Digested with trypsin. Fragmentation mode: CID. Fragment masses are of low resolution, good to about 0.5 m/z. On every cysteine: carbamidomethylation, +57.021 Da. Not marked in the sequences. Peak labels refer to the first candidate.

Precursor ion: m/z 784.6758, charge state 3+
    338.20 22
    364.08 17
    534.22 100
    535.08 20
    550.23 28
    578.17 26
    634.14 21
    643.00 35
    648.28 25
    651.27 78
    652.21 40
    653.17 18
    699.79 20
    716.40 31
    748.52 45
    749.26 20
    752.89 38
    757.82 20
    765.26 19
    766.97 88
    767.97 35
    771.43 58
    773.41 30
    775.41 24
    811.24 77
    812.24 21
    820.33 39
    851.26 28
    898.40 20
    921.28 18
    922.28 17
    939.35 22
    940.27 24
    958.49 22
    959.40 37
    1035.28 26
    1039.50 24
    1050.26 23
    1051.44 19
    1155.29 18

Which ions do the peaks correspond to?
550.23  y(4)
651.27  y(5) +T
811.24  y(6) +C
939.35  y(7) +Q
1155.29  y(9) +SE
578.17  y(9)^2
716.40  y(11)^2 +EF
643.00  b(11)^2
771.43  b(13)^2 +EQ
851.26  b(14)^2 +C
959.40  b(16)^2 +TN
921.28  y(7)-18 or b(8)
652.21  y(5)+i
812.24  y(6)+i

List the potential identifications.
1) VKSEYNSLEFSEQCTNCEK: 0.99

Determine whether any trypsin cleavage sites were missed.
Yes; the enzyme missed 1, after K2.

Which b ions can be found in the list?
b11, b13, b14 and b16.

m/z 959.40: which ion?
The ion b(16)^2 gives the peak at m/z 959.40; it corresponds to the first 16 residues (VKSEYNSLEFSEQCTN), charge 2+.

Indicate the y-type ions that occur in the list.
y4, y5, y6, y7, y9 and y11.